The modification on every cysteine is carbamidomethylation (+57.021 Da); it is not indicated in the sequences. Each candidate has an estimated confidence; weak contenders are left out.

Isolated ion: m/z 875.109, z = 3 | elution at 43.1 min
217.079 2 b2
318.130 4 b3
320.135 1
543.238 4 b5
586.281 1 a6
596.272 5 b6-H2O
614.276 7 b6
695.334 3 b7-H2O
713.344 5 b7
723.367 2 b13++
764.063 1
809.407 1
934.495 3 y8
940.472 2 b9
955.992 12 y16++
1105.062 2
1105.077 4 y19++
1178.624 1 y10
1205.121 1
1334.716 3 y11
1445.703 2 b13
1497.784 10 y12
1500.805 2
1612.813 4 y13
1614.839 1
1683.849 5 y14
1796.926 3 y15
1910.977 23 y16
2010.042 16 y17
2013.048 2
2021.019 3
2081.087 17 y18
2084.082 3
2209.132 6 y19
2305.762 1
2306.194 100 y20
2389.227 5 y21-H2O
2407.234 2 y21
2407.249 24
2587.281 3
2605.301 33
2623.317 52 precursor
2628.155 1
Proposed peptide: TDTPQAVNLADYRPFPFAIETTR
Estimated confidence: confident, 99%
Close rivals: none
Mods: none
Formula: C118H179N31O37
Bonds covered: 13 of 22
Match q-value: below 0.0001
Protein: Aminopeptidase N (pepN, P37893)
Residues: 3-25

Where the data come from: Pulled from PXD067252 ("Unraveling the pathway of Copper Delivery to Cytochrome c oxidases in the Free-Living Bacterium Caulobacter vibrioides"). Taxon: Caulobacter vibrioides NA1000. The protease used was trypsin. The measurements were made on timsTOF Pro.